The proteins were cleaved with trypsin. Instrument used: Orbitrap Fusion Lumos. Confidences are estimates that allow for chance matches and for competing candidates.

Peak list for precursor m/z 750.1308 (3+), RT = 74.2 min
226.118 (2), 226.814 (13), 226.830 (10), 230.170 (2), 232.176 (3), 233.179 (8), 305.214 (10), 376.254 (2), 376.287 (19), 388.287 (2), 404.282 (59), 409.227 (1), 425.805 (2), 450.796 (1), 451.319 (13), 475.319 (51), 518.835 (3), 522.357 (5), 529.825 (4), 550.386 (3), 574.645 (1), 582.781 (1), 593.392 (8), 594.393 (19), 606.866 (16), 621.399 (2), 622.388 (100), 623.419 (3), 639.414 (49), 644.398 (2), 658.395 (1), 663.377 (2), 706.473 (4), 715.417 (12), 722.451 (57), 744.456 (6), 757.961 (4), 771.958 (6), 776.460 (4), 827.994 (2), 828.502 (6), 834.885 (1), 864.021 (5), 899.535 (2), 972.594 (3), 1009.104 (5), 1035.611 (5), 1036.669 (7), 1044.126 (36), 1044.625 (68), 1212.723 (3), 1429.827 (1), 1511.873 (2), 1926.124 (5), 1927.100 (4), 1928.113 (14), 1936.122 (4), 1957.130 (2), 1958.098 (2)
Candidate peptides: unidentified